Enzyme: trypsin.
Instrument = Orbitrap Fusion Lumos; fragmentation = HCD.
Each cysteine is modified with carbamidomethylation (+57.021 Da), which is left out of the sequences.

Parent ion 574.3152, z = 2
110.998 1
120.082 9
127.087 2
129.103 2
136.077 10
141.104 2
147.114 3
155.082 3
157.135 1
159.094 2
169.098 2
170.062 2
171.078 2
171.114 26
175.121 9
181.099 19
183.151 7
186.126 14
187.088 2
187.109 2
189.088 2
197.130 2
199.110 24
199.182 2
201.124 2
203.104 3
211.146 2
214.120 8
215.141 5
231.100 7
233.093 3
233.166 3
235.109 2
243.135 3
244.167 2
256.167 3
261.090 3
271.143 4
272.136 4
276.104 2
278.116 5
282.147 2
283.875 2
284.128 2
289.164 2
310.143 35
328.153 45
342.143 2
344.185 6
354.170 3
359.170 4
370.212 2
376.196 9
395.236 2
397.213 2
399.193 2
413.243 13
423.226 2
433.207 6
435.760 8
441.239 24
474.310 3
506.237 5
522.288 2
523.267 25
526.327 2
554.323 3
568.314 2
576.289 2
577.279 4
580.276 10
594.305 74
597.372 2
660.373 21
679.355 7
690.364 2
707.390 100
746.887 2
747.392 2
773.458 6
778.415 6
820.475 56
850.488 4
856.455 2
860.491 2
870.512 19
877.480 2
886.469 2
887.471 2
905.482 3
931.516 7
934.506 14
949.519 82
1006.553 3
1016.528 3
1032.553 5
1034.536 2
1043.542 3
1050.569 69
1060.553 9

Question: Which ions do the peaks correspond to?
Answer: 175.121 is y1 +R; 289.164 is y2 +N; 376.196 is y3 +S; 523.267 is y4 +F; 594.305 is y5 +A; 707.390 is y6 +I; 820.475 is y7 +I; 949.519 is y8 +E; 1050.569 is y9 +T; 199.110 is b2 +PT; 328.153 is b3 +E; 441.239 is b4 +I; 554.323 is b5 +I; 272.136 is y2-NH3; 359.170 is y3-NH3; 506.237 is y4-NH3; 576.289 is y5-H2O; 577.279 is y5-NH3; 690.364 is y6-NH3; 931.516 is y8-H2O; 1032.553 is y9-H2O; 181.099 is b2-H2O; 310.143 is b3-H2O; 423.226 is b4-H2O; 171.114 is a2; 413.243 is a4; 526.327 is a5; 203.104 is int(TE-CO); 215.141 is int(EI-CO); 231.100 is int(TE); 235.109 is int(FS); 243.135 is int(EI); 344.185 is int(TEI); 120.082 is F immonium

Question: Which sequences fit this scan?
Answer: PTEIIAFSNR
Confidence: 99%

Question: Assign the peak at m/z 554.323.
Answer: For m/z 554.323, the assignment is b5: the first 5 residues (PTEII), charge 1+.

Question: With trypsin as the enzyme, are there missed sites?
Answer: Count: 0.

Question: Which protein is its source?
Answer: Peroxiredoxin-2 (PRDX2, P32119), residues 52 to 61.